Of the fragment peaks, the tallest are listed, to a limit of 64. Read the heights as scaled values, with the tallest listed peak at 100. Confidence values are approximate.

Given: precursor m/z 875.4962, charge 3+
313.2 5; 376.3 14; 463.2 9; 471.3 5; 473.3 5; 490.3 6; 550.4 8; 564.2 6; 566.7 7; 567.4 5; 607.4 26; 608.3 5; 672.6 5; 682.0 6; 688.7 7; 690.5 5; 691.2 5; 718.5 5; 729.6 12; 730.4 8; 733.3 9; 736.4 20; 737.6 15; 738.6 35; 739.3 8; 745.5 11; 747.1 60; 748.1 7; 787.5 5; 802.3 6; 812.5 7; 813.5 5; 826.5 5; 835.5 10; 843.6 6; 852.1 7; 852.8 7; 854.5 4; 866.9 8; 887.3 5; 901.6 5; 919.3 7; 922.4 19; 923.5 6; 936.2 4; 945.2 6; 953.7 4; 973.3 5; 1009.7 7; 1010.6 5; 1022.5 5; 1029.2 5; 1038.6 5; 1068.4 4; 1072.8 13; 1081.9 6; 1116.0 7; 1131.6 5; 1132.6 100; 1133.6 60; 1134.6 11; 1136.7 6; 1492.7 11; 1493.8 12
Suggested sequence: SYSMIVNNLLK(tmt)PISVEGSSK(tmt), probability 99%
PTMs: a TMT 6/10/11-plex tag on K11 and a TMT 6/10/11-plex tag on K20 | Molecular formula: C111[13C]8H200N26[15N]2O35S | Calculated mass: 2623.4661 Da | Bond coverage: 10 of 19 | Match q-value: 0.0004 | Protein match: Calcyclin-binding protein (CACYBP, Q9HB71) | Position in protein: 124-143 | Protein's organism: Homo sapiens | Residues whose order the peaks leave open: S1-L9, P12-I13
Peak labels: 376.3 = y1+, 463.2 = y2+, 550.4 = y3+, 564.2 = b5-H2O+, 607.4 = y4+, 608.3 = y4+ isotope, 718.5 = y5-H2O+, 736.4 = y5+, 745.5 = y10++, 747.1 = b11++, 835.5 = y6+, 852.1 = b13++, 922.4 = y7+, 923.5 = y7+ isotope, 945.2 = b15++, 1009.7 = b16++, 1022.5 = b9+, 1072.8 = b18-H2O++, 1132.6 = y9+, 1133.6 = y9+ isotope, 1492.7 = b11+, 1493.8 = b11+ isotope

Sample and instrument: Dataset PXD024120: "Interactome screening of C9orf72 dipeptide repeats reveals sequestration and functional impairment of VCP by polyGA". Sample from Homo sapiens. Experimental condition: strain: HEK293T; material: cells; extract: streptavidin pull-down of biotinylated proteins; mixed conditions: BioID2 alone, BioID2-polyGP, -polyGA, -polyPA, -polyGR, -polyPR, pools. The enzyme used for digestion was trypsin. Instrument and fragmentation method: Orbitrap Fusion Lumos, CID. Expect fragment mass errors of up to 0.5 m/z.